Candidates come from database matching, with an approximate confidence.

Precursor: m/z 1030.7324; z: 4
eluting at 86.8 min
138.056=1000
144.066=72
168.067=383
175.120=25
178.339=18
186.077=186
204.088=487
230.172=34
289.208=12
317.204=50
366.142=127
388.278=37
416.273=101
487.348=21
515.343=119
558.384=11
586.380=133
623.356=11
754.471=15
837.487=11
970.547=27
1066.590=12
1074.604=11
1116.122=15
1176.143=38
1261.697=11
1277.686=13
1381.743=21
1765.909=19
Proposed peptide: [TMT6plex]-SVVAPATDGGLNLTSTFLR plus an N-glycan near 1972 Da; its composition is open
ID confidence: 90%
Precursor neutral mass: 4118.900 Da
Peak assignments: HexNAc fragment at 138.056; HexNAc fragment at 144.066; HexNAc-2H2O at 168.067; y1 at 175.120; HexNAc-H2O at 186.077; HexNAc at 204.088; tag ion at 230.172; a1 at 289.208; b1 at 317.204; HexHexNAc at 366.142; a2 at 388.278; b2 at 416.273; a3 at 487.348; b3 at 515.343; a4 at 558.384; b4 at 586.380; y5 at 623.356; b6 at 754.471; y7 at 837.487; b8 at 970.547; Y0(2+) at 1074.604; Y1(2+) at 1176.143; Y2(2+) at 1277.686

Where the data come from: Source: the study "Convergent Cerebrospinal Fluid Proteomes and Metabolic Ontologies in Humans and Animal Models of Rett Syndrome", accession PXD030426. The study's record names Homo sapiens and Rattus norvegicus. Proteolysis: trypsin. Instrument: Orbitrap Fusion Lumos (fragmentation by HCD).